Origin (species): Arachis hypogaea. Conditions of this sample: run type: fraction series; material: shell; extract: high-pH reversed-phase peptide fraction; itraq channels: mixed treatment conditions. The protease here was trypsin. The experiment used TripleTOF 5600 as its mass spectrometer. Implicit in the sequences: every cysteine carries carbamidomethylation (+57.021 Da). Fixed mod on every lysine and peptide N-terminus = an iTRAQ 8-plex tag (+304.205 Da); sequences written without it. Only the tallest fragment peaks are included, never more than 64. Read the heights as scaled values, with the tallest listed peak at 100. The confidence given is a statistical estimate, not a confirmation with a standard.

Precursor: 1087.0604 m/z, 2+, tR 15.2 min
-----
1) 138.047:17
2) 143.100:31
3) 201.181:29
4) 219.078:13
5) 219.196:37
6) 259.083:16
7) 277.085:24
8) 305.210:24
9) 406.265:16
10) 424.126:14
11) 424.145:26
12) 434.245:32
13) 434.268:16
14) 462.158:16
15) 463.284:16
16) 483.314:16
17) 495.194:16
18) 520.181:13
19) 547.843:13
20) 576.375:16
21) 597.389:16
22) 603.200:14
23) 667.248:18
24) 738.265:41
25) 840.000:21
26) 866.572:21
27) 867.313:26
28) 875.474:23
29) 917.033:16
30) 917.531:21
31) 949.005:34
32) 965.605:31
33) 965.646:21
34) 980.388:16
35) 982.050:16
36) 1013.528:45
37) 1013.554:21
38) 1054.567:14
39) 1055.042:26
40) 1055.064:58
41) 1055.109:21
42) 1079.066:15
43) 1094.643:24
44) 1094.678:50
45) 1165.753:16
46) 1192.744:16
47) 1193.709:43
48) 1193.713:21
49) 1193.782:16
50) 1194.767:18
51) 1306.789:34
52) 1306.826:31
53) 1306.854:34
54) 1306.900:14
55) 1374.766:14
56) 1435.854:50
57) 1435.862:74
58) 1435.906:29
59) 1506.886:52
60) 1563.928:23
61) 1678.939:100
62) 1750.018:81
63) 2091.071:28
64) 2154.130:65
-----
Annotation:
- y3+, 424.145
- y7+, 738.265
- y8+, 867.313
- y9+, 980.388
- b2+, 866.572
- b3+, 965.605
- b4+, 1094.678
- b5+, 1193.713
- b6+, 1306.826
- b7+, 1435.862
- b8+, 1506.886
- b9+, 1563.928
- b10+, 1678.939
- b11+, 1750.018
- b12++, 949.005
- b13++, 1013.528
- a1+, 406.265
- p-CH4SO++, 1055.064
Assignment: EKVEVIEAGDAM[+15.9949]EE
Estimated confidence: 0.99
Also possible: nothing close
Chemical formula: C78[13C]14H153N21[15N]2O34S; Precursor error: -0.9 ppm; Matched intensity: 42%; Order not fixed by the main ion series: E1-K2